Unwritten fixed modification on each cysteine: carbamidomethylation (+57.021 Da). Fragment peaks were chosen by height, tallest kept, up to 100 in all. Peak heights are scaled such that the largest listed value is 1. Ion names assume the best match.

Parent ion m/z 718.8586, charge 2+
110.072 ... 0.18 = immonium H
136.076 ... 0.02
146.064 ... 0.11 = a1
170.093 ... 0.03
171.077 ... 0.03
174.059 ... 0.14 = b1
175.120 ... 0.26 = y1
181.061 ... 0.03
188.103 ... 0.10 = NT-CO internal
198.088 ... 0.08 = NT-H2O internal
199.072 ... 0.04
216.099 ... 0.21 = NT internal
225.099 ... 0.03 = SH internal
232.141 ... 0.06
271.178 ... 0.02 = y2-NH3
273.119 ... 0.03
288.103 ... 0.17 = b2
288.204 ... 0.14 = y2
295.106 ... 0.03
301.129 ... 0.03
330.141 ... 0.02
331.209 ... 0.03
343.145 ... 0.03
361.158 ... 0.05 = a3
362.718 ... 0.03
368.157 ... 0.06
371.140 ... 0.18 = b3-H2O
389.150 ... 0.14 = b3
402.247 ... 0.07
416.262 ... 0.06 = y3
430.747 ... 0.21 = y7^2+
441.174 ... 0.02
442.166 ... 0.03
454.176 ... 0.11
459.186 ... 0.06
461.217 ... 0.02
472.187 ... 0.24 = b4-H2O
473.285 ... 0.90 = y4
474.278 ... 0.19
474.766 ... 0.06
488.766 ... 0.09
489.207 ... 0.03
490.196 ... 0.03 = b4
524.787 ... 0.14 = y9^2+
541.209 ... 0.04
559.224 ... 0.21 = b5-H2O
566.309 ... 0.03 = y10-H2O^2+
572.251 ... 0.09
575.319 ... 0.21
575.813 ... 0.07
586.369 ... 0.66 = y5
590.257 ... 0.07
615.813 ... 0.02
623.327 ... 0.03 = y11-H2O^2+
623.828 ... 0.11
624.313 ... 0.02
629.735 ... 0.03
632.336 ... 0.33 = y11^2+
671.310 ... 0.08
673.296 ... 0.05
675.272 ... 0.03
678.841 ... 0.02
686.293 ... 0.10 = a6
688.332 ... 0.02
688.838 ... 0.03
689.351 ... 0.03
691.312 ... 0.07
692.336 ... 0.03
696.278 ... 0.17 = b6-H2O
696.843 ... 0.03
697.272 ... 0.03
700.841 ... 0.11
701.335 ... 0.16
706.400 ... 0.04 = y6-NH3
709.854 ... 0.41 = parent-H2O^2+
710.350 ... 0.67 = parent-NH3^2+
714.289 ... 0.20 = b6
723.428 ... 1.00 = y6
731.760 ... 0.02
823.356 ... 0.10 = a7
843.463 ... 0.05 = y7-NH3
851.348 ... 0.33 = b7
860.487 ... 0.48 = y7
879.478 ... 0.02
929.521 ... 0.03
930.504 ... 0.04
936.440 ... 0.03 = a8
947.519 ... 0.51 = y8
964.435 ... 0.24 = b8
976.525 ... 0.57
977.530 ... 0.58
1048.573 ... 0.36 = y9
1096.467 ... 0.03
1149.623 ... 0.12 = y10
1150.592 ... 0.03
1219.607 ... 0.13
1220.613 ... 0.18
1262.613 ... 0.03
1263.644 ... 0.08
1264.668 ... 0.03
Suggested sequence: (+42.01)-MNTTSHHIGQLR (prob. 99%)
Modifications: acetylation on the N-terminus
Formula: C59H97N21O19S
Bonds covered: 11 of 11

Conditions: This sample is of Homo sapiens origin. Fragmentation was carried out by HCD.